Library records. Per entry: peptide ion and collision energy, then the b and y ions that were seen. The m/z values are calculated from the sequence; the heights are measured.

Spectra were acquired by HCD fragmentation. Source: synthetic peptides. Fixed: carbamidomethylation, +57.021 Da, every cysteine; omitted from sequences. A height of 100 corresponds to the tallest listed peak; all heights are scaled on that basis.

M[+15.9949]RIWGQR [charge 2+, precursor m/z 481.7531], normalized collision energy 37
```
175.119,82 [y1]
303.178,4 [y2]
304.144,6 [b2]
330.185,2 [y5^2+]
360.199,49 [y3]
408.235,42 [y6^2+]
417.228,5 [b3]
546.278,100 [y4]
603.307,7 [b4]
659.362,96 [y5]
788.387,4 [b6]
```

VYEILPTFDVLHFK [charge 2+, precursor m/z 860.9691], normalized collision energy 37
```
147.113,2 [y1]
263.139,100 [b2]
294.181,16 [y2]
392.182,97 [b3]
431.240,45 [y3]
503.771,1 [y8^2+]
505.266,11 [b4]
544.324,20 [y4]
552.298,5 [y9^2+]
608.840,1 [y10^2+]
618.350,1 [b5]
643.393,11 [y5]
714.382,1 [b12^2+]
758.420,7 [y6]
811.435,5 [y13^2+]
905.488,6 [y7]
1006.536,5 [y8]
1103.588,34 [y9]
1216.672,8 [y10]
1329.757,2 [y11]
1458.799,1 [y12]
```

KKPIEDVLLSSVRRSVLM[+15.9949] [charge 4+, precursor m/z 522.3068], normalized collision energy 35
```
129.102,12 [b2^2+]
166.053,10 [y1]
234.171,1 [b4^2+]
257.197,4 [b2]
279.137,4 [y2]
298.692,1 [b5^2+]
354.250,1 [b3]
356.205,13 [b6^2+]
375.229,1 [b10^3+]
388.557,1 [y10^3+]
404.240,1 [b11^3+]
405.740,6 [b7^2+]
426.252,2 [y11^3+]
438.758,1 [y7^2+]
462.282,2 [b8^2+]
467.334,3 [b4]
482.274,2 [y8^2+]
525.790,42 [y9^2+]
541.330,1 [b14^3+]
582.332,100 [y10^2+]
596.377,4 [b5]
610.677,3 [y16^3+]
621.339,1 [y5]
638.874,98 [y11^2+]
653.375,3 [y17^3+]
688.408,16 [y12^2+]
711.404,9 [b6]
745.922,23 [y13^2+]
810.472,11 [b7]
866.985,1 [y15^2+]
915.511,1 [y16^2+]
923.556,1 [b8]
```

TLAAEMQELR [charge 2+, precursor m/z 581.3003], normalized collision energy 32
```
175.119,8 [y1]
215.139,38 [b2]
286.176,15 [b3]
288.203,8 [y2]
357.213,3 [b4]
417.246,5 [y3]
486.256,1 [b5]
545.304,8 [y4]
676.345,23 [y5]
805.387,28 [y6]
876.424,40 [y7]
947.461,100 [y8]
```

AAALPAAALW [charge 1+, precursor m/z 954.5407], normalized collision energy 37
```
143.081,36 [b2]
205.097,11 [y1]
214.119,100 [b3]
318.181,10 [y2]
327.203,20 [b4]
424.255,42 [b5]
495.293,18 [b6]
566.330,20 [b7]
628.345,3 [y6]
637.367,6 [b8]
```

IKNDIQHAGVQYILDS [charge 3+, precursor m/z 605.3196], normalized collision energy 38
```
106.050,72 [y1]
221.077,100 [y2]
242.186,27 [b2]
334.161,11 [y3]
356.229,7 [b3]
425.233,6 [b7^2+]
447.245,4 [y4]
460.751,8 [b8^2+]
471.256,14 [b4]
489.262,31 [b9^2+]
538.796,46 [b10^2+]
551.780,3 [y10^2+]
584.340,8 [b5]
602.825,95 [b11^2+]
610.308,2 [y5]
684.357,27 [b12^2+]
712.399,7 [b6]
740.899,2 [b13^2+]
849.458,14 [b7]
920.495,9 [b8]
977.516,7 [b9]
1076.585,20 [b10]
1102.553,2 [y10]
1204.643,15 [b11]
1367.707,7 [b12]
```

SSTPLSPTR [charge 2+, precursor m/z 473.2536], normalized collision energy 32
```
175.071,4 [b2]
175.119,7 [y1]
276.167,1 [y2]
335.698,40 [y6^2+]
373.172,1 [b4]
373.219,17 [y3]
386.222,5 [y7^2+]
460.251,62 [y4]
573.336,34 [y5]
670.388,100 [y6]
771.436,8 [y7]
858.468,1 [y8]
```

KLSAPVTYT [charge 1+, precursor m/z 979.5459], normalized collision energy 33
```
242.186,10 [b2]
283.129,10 [y2]
329.218,8 [b3]
384.177,21 [y3]
400.255,58 [b4]
497.308,8 [b5]
580.298,100 [y5]
596.377,42 [b6]
651.335,12 [y6]
697.424,28 [b7]
738.367,2 [y7]
860.488,27 [b8]
```

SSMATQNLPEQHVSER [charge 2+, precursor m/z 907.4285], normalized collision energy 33
```
175.071,1 [b2]
175.119,5 [y1]
304.162,1 [y2]
306.112,6 [b3]
377.149,7 [b4]
391.194,16 [y3]
478.197,4 [b5]
490.262,8 [y4]
491.241,3 [y8^2+]
547.783,1 [y9^2+]
604.805,1 [y10^2+]
606.255,2 [b6]
627.321,10 [y5]
668.834,1 [y11^2+]
719.358,4 [y12^2+]
720.298,4 [b7]
754.876,3 [y13^2+]
755.379,9 [y6]
820.396,2 [y14^2+]
833.382,9 [b8]
863.912,1 [y15^2+]
884.422,4 [y7]
981.475,100 [y8]
1094.559,16 [y9]
1187.536,1 [b11]
1208.602,22 [y10]
1324.595,2 [b12]
1336.660,9 [y11]
1423.663,2 [b13]
1437.708,9 [y12]
1508.745,3 [y13]
1510.695,1 [b14]
1639.738,1 [b15]
```

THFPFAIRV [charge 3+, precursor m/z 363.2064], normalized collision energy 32
```
118.086,4 [y1]
239.114,51 [b2]
274.187,15 [y2]
386.182,89 [b3]
387.271,51 [y3]
458.309,100 [y4]
483.235,5 [b4]
605.377,13 [y5]
630.303,3 [b5]
```